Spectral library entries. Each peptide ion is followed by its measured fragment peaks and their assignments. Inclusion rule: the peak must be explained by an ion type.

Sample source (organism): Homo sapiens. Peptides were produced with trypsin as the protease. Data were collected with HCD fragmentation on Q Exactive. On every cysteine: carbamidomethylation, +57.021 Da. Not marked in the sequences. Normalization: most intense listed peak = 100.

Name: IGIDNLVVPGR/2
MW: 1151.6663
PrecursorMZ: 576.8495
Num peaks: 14
86.098 100 imm. L/I
143.120 4 a2
171.115 7 b2
175.121 15 y1
284.203 4 b3
329.196 14 y3
428.265 10 y4
496.249 4 b5-NH3
527.338 19 y5
609.325 4 b6-NH3
640.416 5 y6
754.456 5 y7
869.502 11 y8
1039.597 5 y10
Reliability: firm

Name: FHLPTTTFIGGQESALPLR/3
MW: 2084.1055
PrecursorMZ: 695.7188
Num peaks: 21
175.122 35 y1
228.138 16 internal IGG
282.186 17 internal ALP
285.140 28 b2
385.264 67 y3
398.223 39 b3
498.346 17 y4
569.379 19 y5
656.422 70 y6
686.370 21 y13-NH3++
780.410 30 b7-H2O
785.463 55 y7
798.416 20 b7
913.502 20 y8
917.501 17 a8
927.487 25 b8-H2O
945.504 55 b8
947.491 29 b18-NH3++
1027.564 100 y10
1058.567 21 b9
1140.652 20 y11
Reliability: firm

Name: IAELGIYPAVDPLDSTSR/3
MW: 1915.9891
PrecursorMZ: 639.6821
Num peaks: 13
136.077 85 imm. Y
157.136 23 a2
175.121 29 y1
185.131 25 b2
388.205 32 y7++
484.280 21 b5
565.263 45 y5
760.422 21 b7
775.406 100 y7
890.426 29 y8
989.483 17 y9
1060.522 18 y10
1157.588 18 y11
Reliability: firm

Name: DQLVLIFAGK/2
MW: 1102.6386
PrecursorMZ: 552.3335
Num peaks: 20
84.045 10 imm. Q-NH3
84.082 10 imm. K-NH3
86.097 100 imm. L/I
88.040 9 a1
101.072 14 imm. Q
120.083 40 imm. F
129.105 15 y1-H2O
130.087 7 y1-NH3
147.114 24 y1
187.110 6 y2-NH3
204.137 7 y2
227.070 9 b2-NH3
244.096 44 b2
275.175 12 y3
357.180 19 b3
422.247 10 y4
456.250 15 b4
535.329 6 y5
747.491 16 y7
860.564 14 y8
Reliability: firm